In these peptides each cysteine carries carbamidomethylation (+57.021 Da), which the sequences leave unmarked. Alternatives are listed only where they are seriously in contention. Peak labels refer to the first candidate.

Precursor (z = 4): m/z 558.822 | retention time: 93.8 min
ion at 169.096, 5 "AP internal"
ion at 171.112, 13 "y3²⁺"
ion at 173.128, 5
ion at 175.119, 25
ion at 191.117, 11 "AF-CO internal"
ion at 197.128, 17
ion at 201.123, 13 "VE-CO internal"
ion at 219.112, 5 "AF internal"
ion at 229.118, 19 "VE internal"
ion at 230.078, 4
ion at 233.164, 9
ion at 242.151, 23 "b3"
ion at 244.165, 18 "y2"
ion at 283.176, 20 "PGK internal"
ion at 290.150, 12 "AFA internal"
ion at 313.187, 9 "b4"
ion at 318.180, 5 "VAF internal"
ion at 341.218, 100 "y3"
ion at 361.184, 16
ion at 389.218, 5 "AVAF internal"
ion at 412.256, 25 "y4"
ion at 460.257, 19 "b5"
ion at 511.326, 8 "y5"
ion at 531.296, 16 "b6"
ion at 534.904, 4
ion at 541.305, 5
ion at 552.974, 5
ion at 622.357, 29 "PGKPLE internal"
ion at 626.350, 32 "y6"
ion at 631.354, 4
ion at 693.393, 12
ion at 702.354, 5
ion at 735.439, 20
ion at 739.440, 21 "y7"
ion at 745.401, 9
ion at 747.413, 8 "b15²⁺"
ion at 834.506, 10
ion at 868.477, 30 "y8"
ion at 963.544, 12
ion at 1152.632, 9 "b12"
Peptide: AAVAFAPGKPLEIVEIDVAPPK
Conf.: 0.99
Mods: none | Monoisotopic mass: 2231.2566 Da | Share of listed intensity explained: 74% | Backbone bonds with an ion: 12 of 21 | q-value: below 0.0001 | Species: Escherichia coli | Residues the ladder does not order: A1-V3, P7-E12, I13-V14, P21-K22

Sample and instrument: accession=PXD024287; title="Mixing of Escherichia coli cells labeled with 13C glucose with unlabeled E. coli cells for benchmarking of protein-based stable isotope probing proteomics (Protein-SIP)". The biological source of the sample is Escherichia coli. Digestion: trypsin. MS/MS on Q Exactive Plus, fragmentation by HCD.